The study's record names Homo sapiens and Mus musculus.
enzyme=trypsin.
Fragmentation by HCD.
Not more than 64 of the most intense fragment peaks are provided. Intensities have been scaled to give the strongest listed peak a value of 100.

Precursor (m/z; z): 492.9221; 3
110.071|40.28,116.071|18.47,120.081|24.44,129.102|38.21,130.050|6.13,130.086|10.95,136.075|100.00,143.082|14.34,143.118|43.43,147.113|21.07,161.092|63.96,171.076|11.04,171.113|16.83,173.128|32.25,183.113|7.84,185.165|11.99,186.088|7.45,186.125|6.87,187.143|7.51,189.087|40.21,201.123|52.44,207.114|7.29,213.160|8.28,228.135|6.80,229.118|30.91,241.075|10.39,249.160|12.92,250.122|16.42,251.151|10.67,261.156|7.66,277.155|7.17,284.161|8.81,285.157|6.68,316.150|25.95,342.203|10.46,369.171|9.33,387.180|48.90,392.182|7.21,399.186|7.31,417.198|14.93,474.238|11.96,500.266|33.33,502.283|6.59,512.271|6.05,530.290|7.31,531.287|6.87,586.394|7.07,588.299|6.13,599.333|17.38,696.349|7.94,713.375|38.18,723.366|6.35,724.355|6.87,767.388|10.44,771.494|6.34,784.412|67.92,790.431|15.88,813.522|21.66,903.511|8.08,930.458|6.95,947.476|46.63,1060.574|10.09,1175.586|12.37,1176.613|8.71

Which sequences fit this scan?
TSLDLYANVIHCK
ID confidence: very strong
Other possibilities: n/a

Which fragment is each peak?
  147.113 y1
  250.122 y2
  387.180 y3
  500.266 y4
  599.333 y5
  713.375 y6
  784.412 y7
  947.476 y8
  474.238 y8++
  1175.586 y10
  588.299 y10++
  189.087 b2
  417.198 b4
  129.102 y1-H2O
  130.086 y1-NH3
  369.171 y3-H2O
  696.349 y6-NH3
  767.388 y7-NH3
  930.458 y8-NH3
  171.076 b2-H2O
  284.161 b3-H2O
  399.186 b4-H2O
  512.271 b5-H2O
  161.092 a2
  173.128 int SL-CO
  183.113 int SL-H2O
  185.165 int VI-CO
  186.088 int AN
  201.123 int SL
  213.160 int VI
  229.118 int LD
  241.075 int HC
  249.160 int LY-CO
  251.151 int IH
  277.155 int LY
  285.157 int ANV
  316.150 int SLD
  342.203 int LDL
  392.182 int DLY
  110.071 imm(H)
  136.075 imm(Y)